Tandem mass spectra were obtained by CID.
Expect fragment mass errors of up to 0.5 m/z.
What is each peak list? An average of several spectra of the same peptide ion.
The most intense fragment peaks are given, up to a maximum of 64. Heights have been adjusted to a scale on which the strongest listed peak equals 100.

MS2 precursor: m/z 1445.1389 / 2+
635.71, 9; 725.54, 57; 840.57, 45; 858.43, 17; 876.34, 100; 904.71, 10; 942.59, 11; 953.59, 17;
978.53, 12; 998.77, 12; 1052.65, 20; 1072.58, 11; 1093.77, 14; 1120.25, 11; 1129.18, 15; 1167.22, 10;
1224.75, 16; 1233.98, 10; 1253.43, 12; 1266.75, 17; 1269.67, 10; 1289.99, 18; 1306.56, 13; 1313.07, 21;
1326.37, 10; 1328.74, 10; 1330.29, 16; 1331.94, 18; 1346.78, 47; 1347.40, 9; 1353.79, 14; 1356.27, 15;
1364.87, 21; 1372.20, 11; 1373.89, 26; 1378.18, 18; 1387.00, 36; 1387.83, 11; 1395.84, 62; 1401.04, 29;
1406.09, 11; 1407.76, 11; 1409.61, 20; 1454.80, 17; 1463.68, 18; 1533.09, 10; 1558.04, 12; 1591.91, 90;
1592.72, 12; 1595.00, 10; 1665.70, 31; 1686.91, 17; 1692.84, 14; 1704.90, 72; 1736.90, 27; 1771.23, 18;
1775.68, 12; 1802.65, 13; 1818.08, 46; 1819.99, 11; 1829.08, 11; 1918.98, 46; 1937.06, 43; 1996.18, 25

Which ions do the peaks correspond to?
725.54,y(5)
840.57,y(6) +D
953.59,y(7) +I
1052.65,y(8) +V
1224.75,y(10) +AT
1353.79,y(11) +E
1454.80,y(12) +T
1591.91,y(13) +H
1704.90,y(14) +L
1818.08,y(15) +L
1129.18,y(19)(2+)
1266.75,y(21)(2+) +C[+57.0215]D
1373.89,y(23)(2+) +VD
876.34,b(7)
1072.58,b(9) +PV
1665.70,b(14)
1736.90,b(15) +A
1937.06,b(17) +TV
1686.91,y(14)-H2O
1996.18,y(17)-H2O
858.43,b(7)-H2O
1819.99,b(16)-H2O
1918.98,b(17)-H2O
1592.72,y(13) isotope

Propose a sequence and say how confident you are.
1. C[+39.9949]VDC[+57.0215]DNEPVLLHTEATVIDWYDNK: near certain, 99%

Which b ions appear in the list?
b7, b9, b14, b15 and b17.